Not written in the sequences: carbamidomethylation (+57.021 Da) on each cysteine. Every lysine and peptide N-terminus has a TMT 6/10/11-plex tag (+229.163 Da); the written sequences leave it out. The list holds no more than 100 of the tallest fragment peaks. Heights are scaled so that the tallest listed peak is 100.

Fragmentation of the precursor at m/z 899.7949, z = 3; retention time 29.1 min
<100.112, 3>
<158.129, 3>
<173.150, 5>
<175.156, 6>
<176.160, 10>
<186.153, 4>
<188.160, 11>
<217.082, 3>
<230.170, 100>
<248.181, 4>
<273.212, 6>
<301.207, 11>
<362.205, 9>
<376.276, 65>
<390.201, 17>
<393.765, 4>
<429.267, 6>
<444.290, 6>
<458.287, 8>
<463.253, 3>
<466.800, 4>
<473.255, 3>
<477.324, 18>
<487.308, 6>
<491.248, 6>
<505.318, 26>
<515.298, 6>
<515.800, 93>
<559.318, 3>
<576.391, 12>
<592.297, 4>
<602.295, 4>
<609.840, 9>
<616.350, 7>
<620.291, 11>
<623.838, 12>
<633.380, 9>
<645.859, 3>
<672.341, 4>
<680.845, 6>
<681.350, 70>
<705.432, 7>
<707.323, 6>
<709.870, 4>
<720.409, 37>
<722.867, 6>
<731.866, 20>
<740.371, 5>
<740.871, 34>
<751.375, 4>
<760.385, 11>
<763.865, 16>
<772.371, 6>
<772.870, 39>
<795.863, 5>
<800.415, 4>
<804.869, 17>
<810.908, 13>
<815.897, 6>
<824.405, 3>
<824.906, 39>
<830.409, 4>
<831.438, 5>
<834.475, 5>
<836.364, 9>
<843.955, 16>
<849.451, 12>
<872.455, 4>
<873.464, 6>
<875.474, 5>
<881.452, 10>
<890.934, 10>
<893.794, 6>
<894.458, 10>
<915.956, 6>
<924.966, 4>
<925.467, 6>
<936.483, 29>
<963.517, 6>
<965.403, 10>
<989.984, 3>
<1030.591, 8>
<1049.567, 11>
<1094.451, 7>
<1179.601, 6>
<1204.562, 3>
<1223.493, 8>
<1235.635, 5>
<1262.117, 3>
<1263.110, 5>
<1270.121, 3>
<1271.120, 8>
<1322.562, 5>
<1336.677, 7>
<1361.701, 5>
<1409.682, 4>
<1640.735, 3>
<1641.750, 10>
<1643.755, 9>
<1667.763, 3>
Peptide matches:
#1 AQKEDSEDTGELSESQEK: 0.99
Molecular formula: C103[13C]12H188N25[15N]3O45
Matched intensity: 56%
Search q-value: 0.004
Protein: SH3 domain-binding glutamic acid-rich protein (Sh3bgr, Q9WUZ7)
Position in protein: 141-158
Organism: Mus musculus
Observed mass: 2696.363 Da
Stretches of unproven order: none
Labelled peaks: 376.28 [y1], 505.32 [y2], 633.38 [y3], 720.41 [y4], 849.45 [y5], 936.48 [y6], 1049.57 [y7], 1235.64 [y9], 1336.68 [y10], 301.21 [b1], 429.27 [b2], 393.77 [b3++], 458.29 [b4++], 1030.59 [b5], 515.80 [b5++], 559.32 [b6++], 623.84 [b7++], 1361.70 [b8], 681.35 [b8++], 760.39 [b10++], 824.91 [b11++], 881.45 [b12++], 924.97 [b13++], 487.31 [y2-H2O], 616.35 [y3-NH3], 831.44 [y5-H2O], 672.34 [b8-H2O++], 722.87 [b9-H2O++], 751.38 [b10-H2O++], 815.90 [b11-H2O++], 915.96 [b13-H2O++], 273.21 [a1], 893.79 [precursor-H2O+++], 217.08 [int. SE], 230.17 [whole tag], 925.47 [b13++ M+1]

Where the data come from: Species sampled: Mus musculus. The sample: strain: C57BL/6 background; material: tibialis anterior muscle; health: mixed: healthy and Duchenne muscular dystrophy models; time: 16 weeks of age; multiplexed genotypes: wild type, mdx, mdx52 (3 mice each); fraction: IEF fraction 20. Digestion protease: trypsin. The instrument was Q Exactive, and the fragmentation method was HCD.